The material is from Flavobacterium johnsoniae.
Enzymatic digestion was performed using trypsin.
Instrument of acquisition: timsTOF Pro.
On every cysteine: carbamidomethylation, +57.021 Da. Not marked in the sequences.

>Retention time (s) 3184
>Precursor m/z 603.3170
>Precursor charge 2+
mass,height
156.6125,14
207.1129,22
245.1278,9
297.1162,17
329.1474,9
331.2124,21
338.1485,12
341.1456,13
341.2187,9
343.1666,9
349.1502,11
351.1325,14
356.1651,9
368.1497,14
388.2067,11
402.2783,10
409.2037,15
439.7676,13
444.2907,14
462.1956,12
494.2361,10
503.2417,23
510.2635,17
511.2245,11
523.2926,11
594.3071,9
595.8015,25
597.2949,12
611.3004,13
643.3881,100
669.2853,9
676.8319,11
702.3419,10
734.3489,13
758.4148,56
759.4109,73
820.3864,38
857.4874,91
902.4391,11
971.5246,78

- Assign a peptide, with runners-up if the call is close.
  SFNVDAQIVGR (almost certain)

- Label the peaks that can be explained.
  643.3881 = y6, 857.4874 = y8, 971.5246 = y9, 758.4148 = y7, 207.1129 = a2, 331.2124 = y3, 444.2907 = y4, 349.1502 = b3, 594.3071 = precursor-H2O^2+, 329.1474 = int NVD, 341.2187 = int QIV

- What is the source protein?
  Phosphoribosylformylglycinamidine cyclo-ligase (SAMN05444388_105101, A0A1M5NRL6), residues 362 to 372; the same sequence is also encoded elsewhere (other genes: 1).

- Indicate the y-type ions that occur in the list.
  y3, y4, y6, y7, y8 and y9.

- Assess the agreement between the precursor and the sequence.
  Theoretical m/z 603.3173; mass error -0.5 ppm.

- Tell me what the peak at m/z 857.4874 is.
  m/z 857.4874 is labelled y8, which refers to the last 8 residues (VDAQIVGR), charge 1+.